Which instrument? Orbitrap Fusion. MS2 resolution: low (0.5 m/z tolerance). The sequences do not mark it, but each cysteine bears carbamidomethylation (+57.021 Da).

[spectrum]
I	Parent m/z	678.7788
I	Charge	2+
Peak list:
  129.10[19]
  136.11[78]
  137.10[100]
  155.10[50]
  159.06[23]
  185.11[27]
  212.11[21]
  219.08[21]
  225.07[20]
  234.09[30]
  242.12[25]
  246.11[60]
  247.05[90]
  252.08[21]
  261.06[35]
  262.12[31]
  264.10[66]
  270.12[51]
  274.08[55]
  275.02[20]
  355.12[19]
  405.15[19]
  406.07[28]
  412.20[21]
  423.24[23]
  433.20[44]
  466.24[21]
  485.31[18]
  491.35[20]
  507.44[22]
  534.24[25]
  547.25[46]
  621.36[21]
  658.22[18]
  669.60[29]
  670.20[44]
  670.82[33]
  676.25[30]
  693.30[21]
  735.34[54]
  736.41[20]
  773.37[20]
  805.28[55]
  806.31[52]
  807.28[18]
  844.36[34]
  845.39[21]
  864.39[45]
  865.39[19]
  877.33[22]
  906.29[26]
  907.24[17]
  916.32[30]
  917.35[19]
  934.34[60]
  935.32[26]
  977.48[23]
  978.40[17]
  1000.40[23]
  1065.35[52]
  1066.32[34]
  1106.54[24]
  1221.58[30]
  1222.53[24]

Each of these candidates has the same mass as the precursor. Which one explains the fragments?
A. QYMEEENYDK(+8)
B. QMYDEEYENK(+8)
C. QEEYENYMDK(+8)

It is A, QYMEEENYDK(+8).

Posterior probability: 0.99
Ion assignments: 136.11 is imm(Y); 137.10 is y1-H2O; 155.10 is y1; 252.08 is y2-H2O; 264.10 is a2; 270.12 is y2; 274.08 is b2-H2O; 405.15 is b3-H2O; 406.07 is b3-NH3; 423.24 is b3; 433.20 is y3; 534.24 is b4-H2O; 547.25 is y4; 658.22 is y5-H2O; 670.20 is prec-H2O(2+); 676.25 is y5; 805.28 is y6; 906.29 is b7-H2O; 916.32 is y7-H2O; 934.34 is y7; 935.32 is y7 M+1; 1065.35 is y8; 1066.32 is y8 M+1